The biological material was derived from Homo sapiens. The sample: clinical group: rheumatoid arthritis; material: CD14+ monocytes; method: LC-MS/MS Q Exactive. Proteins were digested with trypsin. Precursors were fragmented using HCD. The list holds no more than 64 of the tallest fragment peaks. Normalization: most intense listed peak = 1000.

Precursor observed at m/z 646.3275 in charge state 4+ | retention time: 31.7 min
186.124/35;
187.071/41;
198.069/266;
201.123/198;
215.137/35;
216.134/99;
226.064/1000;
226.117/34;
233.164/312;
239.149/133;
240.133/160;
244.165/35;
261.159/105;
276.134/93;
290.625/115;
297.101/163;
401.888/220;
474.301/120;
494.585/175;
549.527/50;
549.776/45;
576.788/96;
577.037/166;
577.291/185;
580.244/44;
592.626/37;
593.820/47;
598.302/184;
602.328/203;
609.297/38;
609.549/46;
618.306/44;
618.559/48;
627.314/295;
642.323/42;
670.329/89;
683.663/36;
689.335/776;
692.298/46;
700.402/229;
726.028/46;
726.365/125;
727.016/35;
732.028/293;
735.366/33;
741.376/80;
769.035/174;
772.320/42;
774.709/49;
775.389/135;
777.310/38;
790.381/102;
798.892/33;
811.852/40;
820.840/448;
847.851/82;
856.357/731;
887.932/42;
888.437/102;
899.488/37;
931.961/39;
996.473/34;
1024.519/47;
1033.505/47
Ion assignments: 233.164 = a_2 | 261.159 = b_2 | 401.888 = y_11^3 | 474.301 = y_4 | 494.585 = y_13^3 | 593.820 = y_11-NH3^2 | 598.302 = y_16^3 | 602.328 = y_11^2 | 627.314 = y_17^3 | 670.329 = y_18^3 | 689.335 = y_19^3 | 732.028 = y_20^3 | 741.376 = y_13^2 | 774.709 = y_21^3 | 790.381 = y_14-NH3^2 | 798.892 = y_14^2 | 887.932 = y_16-H2O^2 | 888.437 = y_16-NH3^2 | 931.961 = y_17-NH3^2 | 996.473 = y_18-NH3^2 | 1033.505 = y_19^2
Assignment: IFQKGESPVDYDGGRTRSDIVSR
Confidence: fairly confident
Also possible: none
Modifications: none
Chemical formula: C110H176N34O38
Calculated monoisotopic mass: 2581.2885 Da
Protein's organism: Homo sapiens
Precursor neutral mass: 2581.281 Da
Order not fixed by the main ion series: I1-F2, P8-V9, Y11-D12, G13-D19, I20-R23